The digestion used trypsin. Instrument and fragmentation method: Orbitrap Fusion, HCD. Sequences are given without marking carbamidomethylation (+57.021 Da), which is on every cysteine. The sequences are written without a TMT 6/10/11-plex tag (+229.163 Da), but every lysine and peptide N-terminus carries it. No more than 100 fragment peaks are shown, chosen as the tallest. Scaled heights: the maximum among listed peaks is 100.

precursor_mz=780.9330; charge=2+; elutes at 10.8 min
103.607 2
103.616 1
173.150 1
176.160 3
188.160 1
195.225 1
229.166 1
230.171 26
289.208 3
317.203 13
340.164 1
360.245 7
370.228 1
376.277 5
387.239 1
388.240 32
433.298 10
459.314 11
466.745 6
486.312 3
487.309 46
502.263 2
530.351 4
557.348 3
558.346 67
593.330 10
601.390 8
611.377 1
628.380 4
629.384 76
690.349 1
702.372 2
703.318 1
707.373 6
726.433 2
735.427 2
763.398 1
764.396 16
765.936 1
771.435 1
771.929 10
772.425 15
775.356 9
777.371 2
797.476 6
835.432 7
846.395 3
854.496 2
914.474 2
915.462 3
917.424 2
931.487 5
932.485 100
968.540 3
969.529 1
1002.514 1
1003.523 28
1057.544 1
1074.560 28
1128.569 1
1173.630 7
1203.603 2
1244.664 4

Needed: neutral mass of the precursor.
First m/z − 1.00728, then × 2: 1559.851 Da.

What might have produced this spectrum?
1) SAVAAPAGNCGK	0.99

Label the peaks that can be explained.
* 230.171 = whole tag
* 289.208 = a_1
* 317.203 = b_1
* 340.164 = internal PAGN
* 360.245 = a_2
* 370.228 = b_2-H2O
* 376.277 = y_1
* 388.240 = b_2
* 433.298 = y_2
* 459.314 = a_3
* 466.745 = y_7²⁺
* 487.309 = b_3
* 502.263 = y_8²⁺
* 530.351 = a_4
* 558.346 = b_4
* 593.330 = y_3
* 601.390 = a_5
* 611.377 = b_5-H2O
* 629.384 = b_5
* 690.349 = y_4-NH3
* 707.373 = y_4
* 726.433 = b_6
* 764.396 = y_5
* 771.929 = precursor-H2O²⁺
* 772.425 = precursor-NH3²⁺
* 797.476 = b_7
* 835.432 = y_6
* 854.496 = b_8
* 915.462 = y_7-NH3
* 932.485 = y_7
* 968.540 = b_9
* 1003.523 = y_8
* 1074.560 = y_9
* 1128.569 = b_10
* 1173.630 = y_10
* 1244.664 = y_11

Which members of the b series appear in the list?
b1, b2, b3, b4, b5, b6, b7, b8, b9 and b10.

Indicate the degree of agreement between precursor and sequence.
Calculation gives m/z 780.9321, hence an error of +1.2 ppm.

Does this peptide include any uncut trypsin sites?
None.

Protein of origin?
Pherophorin domain-containing protein (CHLRE_09g396100v5, A0A2K3DD77), residues 58 to 69.